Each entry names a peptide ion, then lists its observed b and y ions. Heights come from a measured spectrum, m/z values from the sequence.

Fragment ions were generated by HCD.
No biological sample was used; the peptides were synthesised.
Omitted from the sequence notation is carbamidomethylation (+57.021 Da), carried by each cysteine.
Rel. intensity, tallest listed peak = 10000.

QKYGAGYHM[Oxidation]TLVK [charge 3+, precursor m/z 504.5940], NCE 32
147.113 (10000)[y1] 246.181 (3701)[y2] 257.161 (493)[b2] 359.265 (438)[y3] 372.707 (2502)[y6++]
460.313 (1805)[y4] 482.750 (2856)[y8++] 518.268 (1644)[y9++] 546.779 (7822)[y10++] 607.348 (3203)[y5]
628.311 (9932)[y11++] 692.358 (567)[y12++] 744.407 (3835)[y6] 964.492 (1182)[y8]

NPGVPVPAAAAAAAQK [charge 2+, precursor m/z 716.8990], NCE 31
147.113 (361)[y1] 212.103 (5430)[b2] 269.124 (6016)[b3] 275.171 (230)[y2] 346.208 (212)[y3]
368.193 (3289)[b4] 417.246 (425)[y4] 435.246 (1274)[y10++] 465.246 (138)[b5] 488.283 (458)[y5]
533.306 (231)[y12++] 559.320 (485)[y6] 564.314 (275)[b6] 630.357 (296)[y7] 659.878 (387)[y15++]
701.394 (365)[y8] 772.431 (120)[y9] 869.484 (3838)[y10] 874.478 (66)[b10] 968.552 (344)[y11]
1065.605 (10000)[y12] 1164.674 (219)[y13] 1221.695 (217)[y14]

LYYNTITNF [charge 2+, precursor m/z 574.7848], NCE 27
166.086 (10000)[y1] 277.155 (2512)[b2] 280.129 (4556)[y2] 381.177 (2329)[y3] 655.309 (3826)[b5]

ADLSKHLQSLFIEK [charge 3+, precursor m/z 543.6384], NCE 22
147.113 (1996)[y1] 187.071 (3124)[b2] 258.145 (262)[b5++] 276.155 (609)[y2] 300.155 (863)[b3]
326.674 (172)[b6++] 383.216 (1319)[b7++] 387.187 (311)[b4] 389.239 (330)[y3] 432.745 (452)[y7++]
447.246 (2549)[b8++] 489.287 (2182)[y8++] 490.762 (426)[b9++] 515.282 (709)[b5] 536.308 (1087)[y4]
547.304 (971)[b10++] 557.816 (1247)[y9++] 620.838 (1090)[b11++] 621.864 (1689)[y10++] 649.392 (521)[y5]
652.341 (925)[b6] 665.380 (8441)[y11++] 677.380 (1122)[b12++] 721.922 (10000)[y12++] 736.424 (2780)[y6]
741.901 (2490)[b13++] 765.425 (384)[b7] 779.435 (2447)[y13++] 864.483 (1085)[y7] 977.567 (255)[y8]